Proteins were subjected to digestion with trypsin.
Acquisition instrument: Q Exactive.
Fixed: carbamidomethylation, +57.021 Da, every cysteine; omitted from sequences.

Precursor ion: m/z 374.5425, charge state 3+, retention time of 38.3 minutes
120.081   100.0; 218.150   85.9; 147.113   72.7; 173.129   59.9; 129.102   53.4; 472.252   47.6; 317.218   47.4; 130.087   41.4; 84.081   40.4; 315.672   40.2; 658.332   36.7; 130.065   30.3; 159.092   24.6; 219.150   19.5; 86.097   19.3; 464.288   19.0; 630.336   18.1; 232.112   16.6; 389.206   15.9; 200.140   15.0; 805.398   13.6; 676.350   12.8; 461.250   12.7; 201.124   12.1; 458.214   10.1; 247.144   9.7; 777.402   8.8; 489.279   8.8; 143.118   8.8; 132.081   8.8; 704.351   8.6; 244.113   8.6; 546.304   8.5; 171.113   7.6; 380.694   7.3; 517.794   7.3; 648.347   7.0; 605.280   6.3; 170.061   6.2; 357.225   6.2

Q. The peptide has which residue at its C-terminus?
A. Lysine (K)

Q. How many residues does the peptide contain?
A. It has 9 residues.

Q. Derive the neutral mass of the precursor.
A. 1120.606 Da; that is (m/z − 1.00728) times 3.

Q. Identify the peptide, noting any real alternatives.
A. SLRDWFVAK
Confidence: 99%
Could also be: none

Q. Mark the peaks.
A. imm(F) (120.081), y2 (218.150), y1 (147.113), a2 (173.129), y1-H2O (129.102), b4 (472.252), y3 (317.218), y1-NH3 (130.087), imm(K-NH3) (84.081), b5 (658.332), imm(W) (159.092), internal-FV-CO (219.150), imm(L/I) (86.097), y4 (464.288), a5 (630.336), y2-H2O (200.140), b6 (805.398), y7(2+) (461.250), b2 (201.124), internal-RDW (458.214), internal-FV (247.144), a6 (777.402), internal-VA-CO (143.118), internal-VA (171.113), y8(2+) (517.794), internal-RDWF (605.280), b3 (357.225)

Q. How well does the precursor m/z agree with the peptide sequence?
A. Taking 374.5416 as the calculated m/z, the error equals +2.4 ppm.